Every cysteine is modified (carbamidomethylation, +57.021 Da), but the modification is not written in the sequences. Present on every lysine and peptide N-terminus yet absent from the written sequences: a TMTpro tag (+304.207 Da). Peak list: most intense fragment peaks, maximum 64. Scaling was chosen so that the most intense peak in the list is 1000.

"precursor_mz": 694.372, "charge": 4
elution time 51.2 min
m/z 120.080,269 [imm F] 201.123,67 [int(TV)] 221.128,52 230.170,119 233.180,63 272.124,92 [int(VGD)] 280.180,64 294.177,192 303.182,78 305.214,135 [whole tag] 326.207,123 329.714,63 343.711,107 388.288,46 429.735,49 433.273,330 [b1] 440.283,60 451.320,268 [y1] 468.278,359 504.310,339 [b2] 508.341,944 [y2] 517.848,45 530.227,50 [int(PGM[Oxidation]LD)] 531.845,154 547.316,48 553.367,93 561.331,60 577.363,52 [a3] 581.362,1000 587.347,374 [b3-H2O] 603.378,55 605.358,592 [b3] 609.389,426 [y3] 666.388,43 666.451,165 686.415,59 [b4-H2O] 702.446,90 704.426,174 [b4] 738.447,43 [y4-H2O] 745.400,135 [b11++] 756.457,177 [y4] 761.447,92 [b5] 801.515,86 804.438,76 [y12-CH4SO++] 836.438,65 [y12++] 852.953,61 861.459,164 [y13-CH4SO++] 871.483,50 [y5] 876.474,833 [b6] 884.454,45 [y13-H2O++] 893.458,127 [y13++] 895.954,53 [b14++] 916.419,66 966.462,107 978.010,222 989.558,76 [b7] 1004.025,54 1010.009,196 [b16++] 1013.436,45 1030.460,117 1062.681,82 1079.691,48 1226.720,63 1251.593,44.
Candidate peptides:
1. QATVGDINTERPGM[Oxidation]LDFTGK [confident]
Modified residues: oxidation on M14; Chemical formula: C107[13C]14H198N28[15N]4O39S; Explained intensity: 60%; Bonds covered: 15 of 19; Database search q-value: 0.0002; Protein: Acyl-CoA-binding protein (DBI, P07108); Stretches of unproven order: T9-R11, P12-M14

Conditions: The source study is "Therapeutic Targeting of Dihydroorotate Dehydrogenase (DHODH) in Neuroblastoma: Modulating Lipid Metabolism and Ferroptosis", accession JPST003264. The material is from Homo sapiens. Cells lysed in SDC/SLS phase-transfer buffer, reduced, alkylated, Lys-C/trypsin digested, TMTpro 18-plex labelled, pooled, high-pH reversed-phase fractionated into 8 fractions; nano-LC C18 50 min gradient, Orbitrap Fusion Lumos DDA HCD MS2. Sample details: strain: SK-N-BE(2)C; material: cells; medium: DMEM with 10% fetal bovine serum; mixed conditions: Regorafenib vs DMSO vehicle, DHODH shRNA knockdown vs LacZ control; fraction: fraction 7. Digestion enzyme: trypsin. The fragmentation method was HCD, and the measurements were made on Orbitrap Fusion Lumos.